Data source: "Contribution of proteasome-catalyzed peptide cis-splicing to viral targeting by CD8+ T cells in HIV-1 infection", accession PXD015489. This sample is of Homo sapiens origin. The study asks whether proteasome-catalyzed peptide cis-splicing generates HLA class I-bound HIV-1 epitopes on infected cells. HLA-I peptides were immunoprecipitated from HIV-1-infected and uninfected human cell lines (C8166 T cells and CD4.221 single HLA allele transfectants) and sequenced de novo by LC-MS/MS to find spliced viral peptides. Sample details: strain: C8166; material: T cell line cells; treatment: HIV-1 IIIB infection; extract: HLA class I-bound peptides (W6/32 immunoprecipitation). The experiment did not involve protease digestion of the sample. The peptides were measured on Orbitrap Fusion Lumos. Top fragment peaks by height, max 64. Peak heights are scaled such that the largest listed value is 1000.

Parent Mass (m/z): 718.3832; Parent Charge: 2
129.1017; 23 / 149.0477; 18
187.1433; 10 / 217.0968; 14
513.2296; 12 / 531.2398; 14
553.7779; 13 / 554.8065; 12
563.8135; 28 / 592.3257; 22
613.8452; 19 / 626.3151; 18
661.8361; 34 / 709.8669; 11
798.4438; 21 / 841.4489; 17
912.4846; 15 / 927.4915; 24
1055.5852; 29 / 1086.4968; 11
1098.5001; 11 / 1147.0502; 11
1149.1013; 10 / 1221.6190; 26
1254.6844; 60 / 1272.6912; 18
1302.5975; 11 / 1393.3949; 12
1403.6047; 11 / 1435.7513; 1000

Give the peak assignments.
m/z 1435.7513: prec
m/z 1254.6844: b(12)
m/z 661.8361: y(12)^2+
m/z 1055.5852: b(9)
m/z 563.8135: b(10)^2+
m/z 1221.6190: y(11)
m/z 927.4915: b(8)
m/z 592.3257: b(11)^2+
m/z 798.4438: b(7)
m/z 554.8065: b(10)-H2O^2+
m/z 709.8669: prec-NH3^2+
m/z 187.1433: a(2)

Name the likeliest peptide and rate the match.
1. ITQALRDEKAGAY, 0.99

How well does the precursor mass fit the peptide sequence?
The theoretical value, m/z 718.3806, yields a relative error of +3.6 ppm.

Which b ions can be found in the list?
b7, b8, b9, b10, b11 and b12.

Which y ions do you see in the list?
y11 and y12.

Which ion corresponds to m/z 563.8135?
It is b(10)^2+ at m/z 563.8135: the first 10 residues (ITQALRDEKA), charge 2+.